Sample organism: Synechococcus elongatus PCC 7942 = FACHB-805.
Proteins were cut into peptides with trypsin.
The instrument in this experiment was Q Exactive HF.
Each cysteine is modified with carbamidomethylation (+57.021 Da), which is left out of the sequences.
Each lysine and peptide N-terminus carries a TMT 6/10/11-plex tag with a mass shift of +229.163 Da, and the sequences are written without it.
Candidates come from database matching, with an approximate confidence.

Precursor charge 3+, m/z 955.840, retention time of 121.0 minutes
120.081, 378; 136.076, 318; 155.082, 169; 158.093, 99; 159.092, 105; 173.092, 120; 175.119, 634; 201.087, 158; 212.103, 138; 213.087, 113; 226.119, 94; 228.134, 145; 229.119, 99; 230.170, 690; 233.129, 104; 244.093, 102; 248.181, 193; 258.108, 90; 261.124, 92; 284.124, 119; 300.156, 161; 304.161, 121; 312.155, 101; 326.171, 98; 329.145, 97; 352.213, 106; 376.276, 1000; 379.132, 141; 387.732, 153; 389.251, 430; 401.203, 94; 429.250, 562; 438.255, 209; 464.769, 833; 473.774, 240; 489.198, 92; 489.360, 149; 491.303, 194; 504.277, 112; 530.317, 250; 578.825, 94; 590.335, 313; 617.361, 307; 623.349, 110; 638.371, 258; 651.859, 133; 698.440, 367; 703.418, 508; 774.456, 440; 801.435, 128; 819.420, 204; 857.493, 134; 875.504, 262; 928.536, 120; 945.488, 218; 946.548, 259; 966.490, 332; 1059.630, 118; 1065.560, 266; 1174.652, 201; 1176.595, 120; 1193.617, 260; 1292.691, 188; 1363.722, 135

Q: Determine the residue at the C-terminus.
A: Arginine (R).

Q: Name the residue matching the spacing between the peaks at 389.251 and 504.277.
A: That is a gap of 115.026, so it matches aspartate (D) (residue mass 115.027).

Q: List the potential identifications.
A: ATSTIATALDAGAEAVQVFSDLDTLR
P(correct): 99%

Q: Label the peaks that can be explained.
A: [(175.119, "y1+"), (389.251, "y3+"), (504.277, "y4+"), (617.361, "y5+"), (819.420, "y7+"), (966.490, "y8+"), (1065.560, "y9+"), (1193.617, "y10+"), (1292.691, "y11+"), (1363.722, "y12+"), (590.335, "b4+"), (703.418, "b5+"), (774.456, "b6+"), (875.504, "b7+"), (946.548, "b8+"), (1059.630, "b9+"), (1174.652, "b10+"), (158.093, "y1-NH3+"), (1176.595, "y10-NH3+"), (857.493, "b7-H2O+"), (928.536, "b8-H2O+"), (155.082, "int AT-H2O"), (173.092, "int AT"), (201.087, "int AE"), (228.134, "int VQ"), (229.119, "int LD"), (244.093, "int DAG"), (258.108, "int GAE"), (300.156, "int ALD"), (329.145, "int AGAE"), (401.203, "int TALD"), (120.081, "Imm-F"), (230.170, "tag ion")]

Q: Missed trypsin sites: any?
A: No missed sites.